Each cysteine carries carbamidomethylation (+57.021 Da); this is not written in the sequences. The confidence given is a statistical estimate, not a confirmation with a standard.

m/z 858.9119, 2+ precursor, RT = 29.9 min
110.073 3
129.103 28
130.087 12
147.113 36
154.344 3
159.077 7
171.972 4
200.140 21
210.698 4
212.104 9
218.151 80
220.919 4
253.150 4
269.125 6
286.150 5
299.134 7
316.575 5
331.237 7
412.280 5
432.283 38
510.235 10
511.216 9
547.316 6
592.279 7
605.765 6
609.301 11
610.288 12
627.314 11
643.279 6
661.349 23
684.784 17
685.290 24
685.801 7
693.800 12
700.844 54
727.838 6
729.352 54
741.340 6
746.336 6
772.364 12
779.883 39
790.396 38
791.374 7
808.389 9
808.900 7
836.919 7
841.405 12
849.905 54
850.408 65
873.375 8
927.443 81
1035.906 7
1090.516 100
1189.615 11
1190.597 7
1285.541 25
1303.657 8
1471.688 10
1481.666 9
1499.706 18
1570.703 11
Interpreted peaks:
y1 +K: 147.113
y2 +A: 218.151
y3 +I: 331.237
y4 +T: 432.283
y5 +D: 547.316
y6 +N: 661.349
y7 +E: 790.396
y9 +YH: 1090.516
y12²⁺ +PNV: 700.844
y13²⁺ +G: 729.352
y14²⁺ +T: 779.883
y15²⁺ +G: 808.389
b2 +TG: 159.077
b7: 627.314
b9 +YH: 927.443
b12 +END: 1285.541
b12²⁺: 643.279
b13²⁺ +T: 693.800
b15 +IA: 1570.703
y1-H2O: 129.103
y1-NH3: 130.087
y2-H2O: 200.140
b4-H2O: 299.134
b6-H2O: 510.235
b6-NH3: 511.216
b7-H2O: 609.301
b7-NH3: 610.288
b8-H2O: 772.364
b13-H2O²⁺: 684.784
b13-NH3²⁺: 685.290
b14-H2O: 1481.666
b14-H2O²⁺: 741.340
prec-H2O²⁺: 849.905
prec-NH3²⁺: 850.408
PN internal: 212.104
GPN internal: 269.125
imm(H): 110.073
Call: TGTGPNVYHENDTIAK
Confidence: firm, 99%
Could also be: nothing close
Modifications: none; Elemental formula: C73H113N21O27; Precursor mass error: -1.3 ppm; Bond coverage: 12 of 15; Protein match: Vacuolar protein sorting-associated protein 26B (VPS26B, Q4G0F5); Position in protein: 215-230; Protein's organism: Homo sapiens; Precursor neutral mass: 1715.809 Da; Order not fixed by the main ion series: P5-V7, Y8-H9

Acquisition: The sample was prepared from Homo sapiens. MS2 fragmentation method: HCD.